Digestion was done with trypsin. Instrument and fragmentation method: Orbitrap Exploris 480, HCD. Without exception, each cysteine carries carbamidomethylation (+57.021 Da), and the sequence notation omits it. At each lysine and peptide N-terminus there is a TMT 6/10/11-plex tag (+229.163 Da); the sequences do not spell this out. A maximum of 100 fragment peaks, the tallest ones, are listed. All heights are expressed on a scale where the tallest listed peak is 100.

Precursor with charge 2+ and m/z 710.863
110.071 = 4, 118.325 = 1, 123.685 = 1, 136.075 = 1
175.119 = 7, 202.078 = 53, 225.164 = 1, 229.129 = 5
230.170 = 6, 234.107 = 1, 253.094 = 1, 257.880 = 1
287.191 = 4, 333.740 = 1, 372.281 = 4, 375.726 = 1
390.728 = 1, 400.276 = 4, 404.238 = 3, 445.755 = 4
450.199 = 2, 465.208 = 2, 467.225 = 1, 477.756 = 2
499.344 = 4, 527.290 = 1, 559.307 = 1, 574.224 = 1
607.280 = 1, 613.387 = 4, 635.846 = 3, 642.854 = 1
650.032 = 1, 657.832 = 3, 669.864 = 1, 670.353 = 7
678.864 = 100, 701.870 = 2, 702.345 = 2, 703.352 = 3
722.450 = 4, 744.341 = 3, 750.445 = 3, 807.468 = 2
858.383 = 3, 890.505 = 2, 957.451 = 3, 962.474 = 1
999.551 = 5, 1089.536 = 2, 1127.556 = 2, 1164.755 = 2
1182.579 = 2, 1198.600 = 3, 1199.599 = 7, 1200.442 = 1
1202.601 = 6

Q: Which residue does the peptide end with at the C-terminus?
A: That is arginine (R).

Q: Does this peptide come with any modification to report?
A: Yes, this peptide carries oxidation on M7.

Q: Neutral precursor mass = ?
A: Result 1419.711 Da; calc: (m/z − 1.00728) × 2.

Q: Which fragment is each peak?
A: y1 = 175.119 | y3 = 467.225 | b1 = 287.191 | b2 = 400.276 | b3 = 499.344 | b4 = 613.387 | b5 = 750.445 | b5++ = 375.726 | b6 = 807.468 | b6++ = 404.238 | b7++ = 477.756 | y3-NH3 = 450.199 | y5-CH4SO = 607.280 | y6-CH4SO = 744.341 | y7-CH4SO = 858.383 | y8-CH4SO = 957.451 | b7-CH4SO = 890.505 | a2 = 372.281 | a5 = 722.450 | precursor-CH4SO++ = 678.864 | precursor-NH3++ = 702.345 | Imm-H = 110.071 | Imm-Y = 136.075 | tag ion = 230.170

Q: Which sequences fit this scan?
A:
* GIVNHGM(+15.99)YER, probability 99%

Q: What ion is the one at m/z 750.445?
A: Ion b5 is the peak at m/z 750.445: the first 5 residues (GIVNH), charge 1+.